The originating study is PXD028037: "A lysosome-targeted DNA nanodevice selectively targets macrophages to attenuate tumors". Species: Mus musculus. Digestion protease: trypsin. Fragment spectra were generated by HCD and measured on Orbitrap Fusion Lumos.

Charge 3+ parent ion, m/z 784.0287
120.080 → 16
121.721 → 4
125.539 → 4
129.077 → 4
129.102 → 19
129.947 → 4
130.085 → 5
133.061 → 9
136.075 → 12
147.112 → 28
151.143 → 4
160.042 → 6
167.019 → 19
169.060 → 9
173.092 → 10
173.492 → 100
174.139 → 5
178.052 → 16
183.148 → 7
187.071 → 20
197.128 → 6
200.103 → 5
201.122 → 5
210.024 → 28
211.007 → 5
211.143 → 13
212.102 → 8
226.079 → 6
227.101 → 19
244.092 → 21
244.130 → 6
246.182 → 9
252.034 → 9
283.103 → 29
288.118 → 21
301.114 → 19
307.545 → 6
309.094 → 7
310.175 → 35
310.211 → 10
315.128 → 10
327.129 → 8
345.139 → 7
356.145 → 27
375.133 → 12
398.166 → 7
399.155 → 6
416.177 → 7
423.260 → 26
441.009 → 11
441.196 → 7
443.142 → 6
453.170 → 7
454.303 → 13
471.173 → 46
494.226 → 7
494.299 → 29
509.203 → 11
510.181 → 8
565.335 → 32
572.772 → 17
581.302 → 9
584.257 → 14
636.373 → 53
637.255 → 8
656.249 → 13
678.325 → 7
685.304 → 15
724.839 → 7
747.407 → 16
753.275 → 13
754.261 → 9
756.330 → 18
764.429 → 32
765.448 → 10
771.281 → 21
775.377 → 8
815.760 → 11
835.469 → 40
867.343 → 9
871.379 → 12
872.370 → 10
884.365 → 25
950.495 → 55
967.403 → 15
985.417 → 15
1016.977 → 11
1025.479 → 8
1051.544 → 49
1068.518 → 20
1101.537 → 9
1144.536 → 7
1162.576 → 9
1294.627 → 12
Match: EGNPEEDITADQTN[+0.9840]AQAAALYK, 0.99
PTMs: deamidation on N14
Molecular formula: C98H152N26O41
Theoretical neutral mass: 2349.0608 Da
Mass error: +1.5 ppm
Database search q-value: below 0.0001
Taxon: Mus musculus
Observed mass: 2349.064 Da
Order taken from the database: E1-G2, D11-Q12
Annotation: 147.112: y1, 310.175: y2, 423.260: y3, 494.299: y4, 565.335: y5, 636.373: y6, 764.429: y7, 835.469: y8, 950.495: y9, 1051.544: y10, 1294.627: y12, 1025.479: y19(2+), 187.071: b2, 301.114: b3, 398.166: b4, 656.249: b6, 771.281: b7, 884.365: b8, 985.417: b9, 129.102: y1-H2O, 130.085: y1-NH3, 747.407: y7-NH3, 1162.576: y11-NH3, 581.302: y11-H2O(2+), 1016.977: y19-NH3(2+), 169.060: b2-H2O, 283.103: b3-H2O, 509.203: b5-H2O, 510.181: b5-NH3, 753.275: b7-H2O, 754.261: b7-NH3, 867.343: b8-NH3, 967.403: b9-H2O, 173.092: int TA, 200.103: int AQ, 212.102: int NP, 227.101: int PE, 244.092: int DQ, 288.118: int TAD, 315.128: int ADQ, 327.129: int DQT-H2O, 345.139: int DQT, 356.145: int PEE, 416.177: int TADQ, 471.173: int PEED, 584.257: int PEEDI, 685.304: int PEEDIT, 136.075: immonium Y